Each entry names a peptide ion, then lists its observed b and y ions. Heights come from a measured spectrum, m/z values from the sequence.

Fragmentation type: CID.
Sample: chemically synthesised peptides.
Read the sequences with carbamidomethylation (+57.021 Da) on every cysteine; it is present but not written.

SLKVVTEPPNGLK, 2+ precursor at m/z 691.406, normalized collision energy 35
| 201.123 | 1 | "b2"
| 260.197 | 1 | "y2"
| 313.187 | 1 | "y6²⁺"
| 317.218 | 3 | "y3"
| 329.218 | 9 | "b3"
| 379.226 | 1 | "b7²⁺"
| 428.232 | 47 | "y8²⁺"
| 428.287 | 47 | "b4"
| 431.261 | 5 | "y4"
| 476.279 | 2 | "b9²⁺"
| 527.301 | 39 | "y10²⁺"
| 527.355 | 39 | "b5"
| 528.314 | 14 | "y5"
| 533.301 | 2 | "b10²⁺"
| 561.811 | 4 | "b11²⁺"
| 591.348 | 55 | "y11²⁺"
| 618.353 | 7 | "b12²⁺"
| 625.367 | 100 | "y6"
| 628.403 | 19 | "b6"
| 754.409 | 26 | "y7"
| 757.445 | 50 | "b7"
| 854.498 | 1 | "b8"
| 855.457 | 65 | "y8"
| 951.551 | 3 | "b9"
| 954.525 | 96 | "y9"
| 1053.594 | 48 | "y10"
| 1065.594 | 3 | "b10"
| 1122.615 | 3 | "b11"
| 1181.689 | 3 | "y11"
| 1235.699 | 7 | "b12"

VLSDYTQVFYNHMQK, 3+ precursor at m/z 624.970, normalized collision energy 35
| 213.160 | 5 | "b2"
| 272.139 | 1 | "y4²⁺"
| 275.171 | 1 | "y2"
| 300.192 | 1 | "b3"
| 329.160 | 1 | "y5²⁺"
| 406.212 | 1 | "y3"
| 415.219 | 3 | "b4"
| 484.226 | 1 | "y7²⁺"
| 533.761 | 2 | "y8²⁺"
| 543.271 | 1 | "y4"
| 578.282 | 1 | "b5"
| 597.790 | 3 | "y9²⁺"
| 648.314 | 3 | "y10²⁺"
| 657.314 | 1 | "y5"
| 679.330 | 1 | "b6"
| 729.845 | 4 | "y11²⁺"
| 734.349 | 1 | "b12²⁺"
| 799.869 | 1 | "b13²⁺"
| 807.388 | 1 | "b7"
| 820.377 | 3 | "y6"
| 830.875 | 100 | "y13²⁺"
| 863.898 | 1 | "b14²⁺"
| 887.417 | 6 | "y14²⁺"
| 906.457 | 1 | "b8"
| 967.445 | 1 | "y7"
| 1053.525 | 1 | "b9"
| 1066.514 | 1 | "y8"

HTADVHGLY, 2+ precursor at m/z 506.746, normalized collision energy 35
| 182.081 | 8 | "y1"
| 213.093 | 1 | "b4²⁺"
| 239.114 | 9 | "b2"
| 245.126 | 1 | "y4²⁺"
| 295.165 | 4 | "y2"
| 310.151 | 1 | "b3"
| 331.156 | 10 | "b6²⁺"
| 352.174 | 4 | "y6²⁺"
| 352.187 | 4 | "y3"
| 359.667 | 72 | "b7²⁺"
| 416.209 | 100 | "b8²⁺"
| 425.178 | 28 | "b4"
| 438.217 | 1 | "y8²⁺"
| 489.246 | 14 | "y4"
| 524.246 | 5 | "b5"
| 588.314 | 23 | "y5"
| 661.305 | 17 | "b6"
| 703.341 | 2 | "y6"
| 718.327 | 6 | "b7"
| 774.378 | 17 | "y7"
| 831.411 | 2 | "b8"
| 875.426 | 11 | "y8"

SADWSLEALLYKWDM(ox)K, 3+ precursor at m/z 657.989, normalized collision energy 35
| 274.103 | 4 | "b3"
| 294.148 | 1 | "y2"
| 298.131 | 1 | "y4²⁺"
| 362.178 | 1 | "y5²⁺"
| 409.175 | 1 | "y3"
| 460.183 | 3 | "b4"
| 500.252 | 1 | "y7²⁺"
| 547.215 | 2 | "b5"
| 556.794 | 1 | "y8²⁺"
| 592.313 | 2 | "y9²⁺"
| 595.254 | 1 | "y4"
| 689.356 | 1 | "b12²⁺"
| 713.376 | 10 | "y11²⁺"
| 723.349 | 1 | "y5"
| 756.892 | 33 | "y12²⁺"
| 789.341 | 1 | "b7"
| 839.909 | 1 | "b14²⁺"
| 849.932 | 28 | "y13²⁺"
| 860.378 | 1 | "b8"
| 886.413 | 1 | "y6"
| 907.445 | 100 | "y14²⁺"
| 913.427 | 1 | "b15²⁺"
| 942.964 | 3 | "y15²⁺"
| 973.463 | 1 | "b9"
| 999.497 | 1 | "y7"
| 1086.547 | 1 | "b10"
| 1112.581 | 1 | "y8"
| 1183.618 | 1 | "y9"
| 1249.610 | 1 | "b11"
| 1377.705 | 1 | "b12"
| 1698.856 | 1 | "y13"

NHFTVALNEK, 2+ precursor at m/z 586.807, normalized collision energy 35
| 252.109 | 42 | "b2"
| 276.155 | 2 | "y2"
| 300.150 | 1 | "b5²⁺"
| 337.198 | 1 | "y6²⁺"
| 390.198 | 9 | "y3"
| 392.211 | 1 | "b7²⁺"
| 399.178 | 23 | "b3"
| 449.233 | 1 | "b8²⁺"
| 461.256 | 1 | "y8²⁺"
| 500.225 | 5 | "b4"
| 503.282 | 7 | "y4"
| 513.754 | 1 | "b9²⁺"
| 529.785 | 19 | "y9²⁺"
| 574.320 | 16 | "y5"
| 599.294 | 2 | "b5"
| 670.331 | 7 | "b6"
| 673.388 | 13 | "y6"
| 774.436 | 61 | "y7"
| 783.415 | 8 | "b7"
| 897.458 | 4 | "b8"
| 921.504 | 100 | "y8"
| 1026.500 | 6 | "b9"
| 1058.563 | 1 | "y9"

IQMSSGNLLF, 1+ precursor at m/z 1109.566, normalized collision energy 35
| 373.190 | 1 | "b3"
| 392.254 | 1 | "y3"
| 460.222 | 2 | "b4"
| 506.297 | 1 | "y4"
| 547.254 | 1 | "b5"
| 563.319 | 1 | "y5"
| 604.276 | 2 | "b6"
| 650.351 | 7 | "y6"
| 718.319 | 6 | "b7"
| 737.383 | 6 | "y7"
| 831.403 | 33 | "b8"
| 868.423 | 14 | "y8"
| 944.487 | 100 | "b9"
| 996.482 | 2 | "y9"

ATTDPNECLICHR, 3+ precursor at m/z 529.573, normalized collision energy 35
| 156.593 | 1 | "y2²⁺"
| 173.092 | 4 | "b2"
| 175.119 | 1 | "y1"
| 236.608 | 1 | "y3²⁺"
| 274.140 | 1 | "b3"
| 293.150 | 1 | "y4²⁺"
| 312.178 | 1 | "y2"
| 349.692 | 1 | "y5²⁺"
| 389.167 | 3 | "b4"
| 429.707 | 1 | "y6²⁺"
| 472.209 | 7 | "y3"
| 486.219 | 1 | "b5"
| 494.229 | 2 | "y7²⁺"
| 551.250 | 1 | "y8²⁺"
| 585.293 | 1 | "y4"
| 599.776 | 16 | "y9²⁺"
| 600.262 | 12 | "b6"
| 657.290 | 15 | "y10²⁺"
| 698.377 | 2 | "y5"
| 706.800 | 1 | "b12²⁺"
| 707.814 | 100 | "y11²⁺"
| 729.305 | 1 | "b7"
| 758.338 | 3 | "y12²⁺"
| 858.407 | 1 | "y6"
| 889.336 | 1 | "b8"
| 987.450 | 1 | "y7"
| 1002.420 | 1 | "b9"
| 1101.493 | 1 | "y8"
| 1115.504 | 1 | "b10"
| 1198.546 | 1 | "y9"
| 1313.573 | 1 | "y10"

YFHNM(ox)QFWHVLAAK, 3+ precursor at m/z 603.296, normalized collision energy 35
| 218.150 | 2 | "y2"
| 251.173 | 1 | "y5²⁺"
| 289.187 | 3 | "y3"
| 311.139 | 6 | "b2"
| 319.703 | 6 | "y6²⁺"
| 355.142 | 1 | "b5²⁺"
| 402.271 | 9 | "y4"
| 412.742 | 6 | "y7²⁺"
| 419.171 | 2 | "b6²⁺"
| 448.198 | 15 | "b3"
| 486.277 | 3 | "y8²⁺"
| 492.705 | 3 | "b7²⁺"
| 501.340 | 15 | "y5"
| 550.306 | 5 | "y9²⁺"
| 562.241 | 3 | "b4"
| 623.824 | 7 | "y10²⁺"
| 638.398 | 23 | "y6"
| 654.274 | 17 | "b9²⁺"
| 680.845 | 27 | "y11²⁺"
| 703.809 | 17 | "b10²⁺"
| 709.276 | 3 | "b5"
| 749.375 | 100 | "y12²⁺"
| 760.351 | 12 | "b11²⁺"
| 795.869 | 25 | "b12²⁺"
| 822.909 | 10 | "y13²⁺"
| 824.478 | 16 | "y7"
| 831.388 | 26 | "b13²⁺"
| 837.335 | 3 | "b6"
| 971.546 | 4 | "y8"
| 984.403 | 7 | "b7"
| 1099.605 | 2 | "y9"
| 1170.483 | 5 | "b8"
| 1246.640 | 1 | "y10"
| 1307.542 | 1 | "b9"

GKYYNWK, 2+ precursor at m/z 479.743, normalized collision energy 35
| 147.113 | 1 | "y1"
| 186.124 | 22 | "b2"
| 313.650 | 1 | "b5²⁺"
| 333.192 | 4 | "y2"
| 349.187 | 11 | "b3"
| 387.184 | 1 | "y5²⁺"
| 447.235 | 8 | "y3"
| 451.232 | 4 | "y6²⁺"
| 512.250 | 4 | "b4"
| 610.298 | 34 | "y4"
| 626.293 | 1 | "b5"
| 773.362 | 100 | "y5"
| 812.373 | 4 | "b6"
| 901.457 | 1 | "y6"

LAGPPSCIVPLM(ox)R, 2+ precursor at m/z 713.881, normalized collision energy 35
| 242.150 | 1 | "b3"
| 322.154 | 1 | "y2"
| 339.203 | 2 | "b4"
| 435.238 | 1 | "y3"
| 436.255 | 1 | "b5"
| 496.257 | 1 | "y8²⁺"
| 523.287 | 2 | "b6"
| 532.291 | 100 | "y4"
| 544.783 | 2 | "y9²⁺"
| 593.310 | 58 | "y10²⁺"
| 621.820 | 78 | "y11²⁺"
| 631.360 | 15 | "y5"
| 657.339 | 9 | "y12²⁺"
| 683.318 | 5 | "b7"
| 744.444 | 8 | "y6"
| 796.402 | 7 | "b8"
| 895.471 | 63 | "b9"
| 904.474 | 6 | "y7"
| 991.506 | 2 | "y8"
| 992.523 | 2 | "b10"
| 1088.559 | 11 | "y9"
| 1105.607 | 1 | "b11"
| 1185.612 | 1 | "y10"
| 1242.633 | 2 | "y11"
| 1252.643 | 2 | "b12"
| 1313.670 | 1 | "y12"

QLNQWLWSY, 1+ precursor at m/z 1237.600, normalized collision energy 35
| 356.193 | 2 | "b3"
| 455.193 | 2 | "y3"
| 484.251 | 4 | "b4"
| 568.277 | 1 | "y4"
| 670.331 | 21 | "b5"
| 754.356 | 9 | "y5"
| 783.415 | 57 | "b6"
| 882.414 | 7 | "y6"
| 969.494 | 100 | "b7"
| 996.457 | 8 | "y7"
| 1056.526 | 65 | "b8"
| 1109.542 | 1 | "y8"

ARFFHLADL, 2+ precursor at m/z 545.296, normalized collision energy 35
| 228.146 | 1 | "b2"
| 247.129 | 5 | "y2"
| 318.166 | 2 | "y3"
| 330.174 | 18 | "b5²⁺"
| 358.192 | 1 | "y6²⁺"
| 375.214 | 1 | "b3"
| 386.716 | 34 | "b6²⁺"
| 422.235 | 45 | "b7²⁺"
| 431.250 | 4 | "y4"
| 479.748 | 100 | "b8²⁺"
| 509.777 | 1 | "y8²⁺"
| 522.282 | 10 | "b4"
| 568.309 | 3 | "y5"
| 659.341 | 27 | "b5"
| 715.377 | 1 | "y6"
| 772.425 | 12 | "b6"
| 843.462 | 4 | "b7"
| 862.446 | 1 | "y7"
| 958.489 | 1 | "b8"
| 1018.547 | 1 | "y8"